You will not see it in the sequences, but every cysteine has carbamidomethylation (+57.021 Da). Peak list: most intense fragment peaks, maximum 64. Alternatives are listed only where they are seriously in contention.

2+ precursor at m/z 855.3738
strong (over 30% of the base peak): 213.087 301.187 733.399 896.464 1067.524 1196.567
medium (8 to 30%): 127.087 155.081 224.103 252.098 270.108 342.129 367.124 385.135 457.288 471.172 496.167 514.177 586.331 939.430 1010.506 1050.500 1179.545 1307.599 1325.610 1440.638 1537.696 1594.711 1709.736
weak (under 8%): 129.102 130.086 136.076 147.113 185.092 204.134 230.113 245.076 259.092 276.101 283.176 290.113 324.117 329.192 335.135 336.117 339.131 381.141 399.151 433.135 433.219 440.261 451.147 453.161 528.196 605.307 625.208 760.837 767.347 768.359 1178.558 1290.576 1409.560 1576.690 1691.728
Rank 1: DGPDEEGNYFERPGK
Chance of being right: 0.99
Modifications: none
Chemical formula: C73H104N20O28
Calculated monoisotopic mass: 1708.7329 Da
Matched intensity: 88%
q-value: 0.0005
Protein: Cytochrome c1, heme protein, mitochondrial (LOC126910667, A0A2H1WKT8)
Protein positions: 154-168
Neutral mass: 1708.733 Da
Identified fragments:
internal GP-CO	127.087
y1-H2O	129.102
y1-NH3	130.086
imm(Y)	136.076
y1	147.113
internal GP	155.081
internal PD-CO	185.092
y2	204.134
internal PD	213.087
internal DE	245.076
b3-H2O	252.098
internal EE	259.092
b3	270.108
y3-H2O	283.176
y3	301.187
internal PDE-H2O	324.117
internal GNY	335.135
internal PDE	342.129
b4-H2O	367.124
b4	385.135
internal GPDE	399.151
internal FER	433.219
y4-NH3	440.261
y4	457.288
internal PDEE	471.172
b5-H2O	496.167
b5	514.177
internal PDEEG	528.196
y5	586.331
b6-H2O	625.208
y6	733.399
y13-NH3(2+)	760.837
y7	896.464
y8	1010.506
y9-NH3	1050.500
y9	1067.524
y10-H2O	1178.558
y10-NH3	1179.545
y10	1196.567
y11-H2O	1307.599
y11	1325.610
b12	1409.560
y12	1440.638
y13	1537.696
y14-H2O	1576.690
y14	1594.711
prec	1709.736

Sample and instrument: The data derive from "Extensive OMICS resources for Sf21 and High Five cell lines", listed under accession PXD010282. The study covers Spodoptera frugiperda and Trichoplusia ni. Proteins were digested with trypsin. Fragments with a clear isotope pattern were recalculated as singly charged ions.